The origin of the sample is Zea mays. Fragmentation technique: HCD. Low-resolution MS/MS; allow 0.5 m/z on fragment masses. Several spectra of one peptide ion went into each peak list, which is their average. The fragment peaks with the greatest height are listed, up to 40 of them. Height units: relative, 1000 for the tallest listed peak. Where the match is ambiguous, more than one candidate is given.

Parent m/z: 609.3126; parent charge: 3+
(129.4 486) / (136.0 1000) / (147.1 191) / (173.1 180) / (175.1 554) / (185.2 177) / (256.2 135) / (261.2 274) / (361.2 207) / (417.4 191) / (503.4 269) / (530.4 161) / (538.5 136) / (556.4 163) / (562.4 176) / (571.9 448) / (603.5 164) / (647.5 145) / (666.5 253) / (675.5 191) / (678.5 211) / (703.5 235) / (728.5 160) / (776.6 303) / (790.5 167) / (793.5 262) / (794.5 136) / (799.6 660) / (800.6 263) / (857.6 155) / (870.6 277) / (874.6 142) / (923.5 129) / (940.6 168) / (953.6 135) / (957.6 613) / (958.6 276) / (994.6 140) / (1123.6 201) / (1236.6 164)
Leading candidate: LPELHLEAYVYHADR, probability 90%
PTMs: none
Formula: C84H124N22O24
Monoisotopic mass: 1824.9159 Da
Explained peaks:
mz,ion
136.0,imm(Y)
175.1,y1
361.2,y3
562.4,y9++ or a5
571.9,y14+++
603.5,parent-H2O+++
675.5,a6
678.5,y11-H2O++
703.5,b6
799.6,y13-H2O++
923.5,y7
994.6,y8
1123.6,y9
1236.6,y10